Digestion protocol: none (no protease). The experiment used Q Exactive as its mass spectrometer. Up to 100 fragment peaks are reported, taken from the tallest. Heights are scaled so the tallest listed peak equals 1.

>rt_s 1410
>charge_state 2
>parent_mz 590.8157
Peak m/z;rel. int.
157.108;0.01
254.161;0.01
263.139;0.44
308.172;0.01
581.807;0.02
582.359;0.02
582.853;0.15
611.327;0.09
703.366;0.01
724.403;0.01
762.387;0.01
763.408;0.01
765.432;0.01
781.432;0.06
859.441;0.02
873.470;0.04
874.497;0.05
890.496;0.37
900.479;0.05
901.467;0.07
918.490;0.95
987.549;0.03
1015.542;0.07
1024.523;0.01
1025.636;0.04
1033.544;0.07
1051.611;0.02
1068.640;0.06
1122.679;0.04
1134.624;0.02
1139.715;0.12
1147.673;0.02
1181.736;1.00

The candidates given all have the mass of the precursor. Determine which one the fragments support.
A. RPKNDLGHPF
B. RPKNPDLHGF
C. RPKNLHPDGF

Answer: A

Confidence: 0.99
Identified fragments: 918.490: b8 | 263.139: y2 | 890.496: a8 | 611.327: b5 | 901.467: b8-NH3 | 1015.542: b9 | 781.432: b7 | 900.479: b8-H2O | 987.549: a9 | 581.807: precursor-H2O^2 | 254.161: b2 | 308.172: int LGH | 724.403: b6 | 1024.523: y9